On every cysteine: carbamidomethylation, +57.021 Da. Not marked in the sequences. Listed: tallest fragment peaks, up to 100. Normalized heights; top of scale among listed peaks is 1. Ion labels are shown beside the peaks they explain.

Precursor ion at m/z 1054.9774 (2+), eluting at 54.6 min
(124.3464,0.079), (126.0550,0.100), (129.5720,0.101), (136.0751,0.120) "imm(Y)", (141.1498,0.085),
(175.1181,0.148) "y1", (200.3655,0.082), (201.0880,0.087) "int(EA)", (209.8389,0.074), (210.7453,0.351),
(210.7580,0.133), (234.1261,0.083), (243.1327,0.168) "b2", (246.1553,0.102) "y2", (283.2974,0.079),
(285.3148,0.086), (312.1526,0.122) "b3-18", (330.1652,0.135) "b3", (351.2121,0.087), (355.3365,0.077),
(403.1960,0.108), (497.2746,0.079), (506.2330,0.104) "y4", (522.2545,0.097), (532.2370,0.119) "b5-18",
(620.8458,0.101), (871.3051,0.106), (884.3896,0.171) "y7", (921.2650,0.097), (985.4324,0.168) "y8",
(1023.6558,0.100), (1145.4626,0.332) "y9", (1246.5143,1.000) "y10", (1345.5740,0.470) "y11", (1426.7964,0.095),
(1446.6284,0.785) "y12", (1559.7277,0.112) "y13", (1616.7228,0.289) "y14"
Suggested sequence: LESYGLTVTCTSQYMEAR
Match confidence: 99%
Matched intensity: 67%; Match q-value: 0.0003; From protein: ZP domain-containing protein-like (LOC116286477, A0A6P8H8V9); Neutral mass: 2107.940 Da

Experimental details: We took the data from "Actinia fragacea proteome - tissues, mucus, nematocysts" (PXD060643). Sample organism: Actinia fragacea. Sample conditions: extract: SDT buffer protein extract, trypsin digest. Digested with trypsin. Fragment spectra were generated by HCD and measured on Q Exactive HF.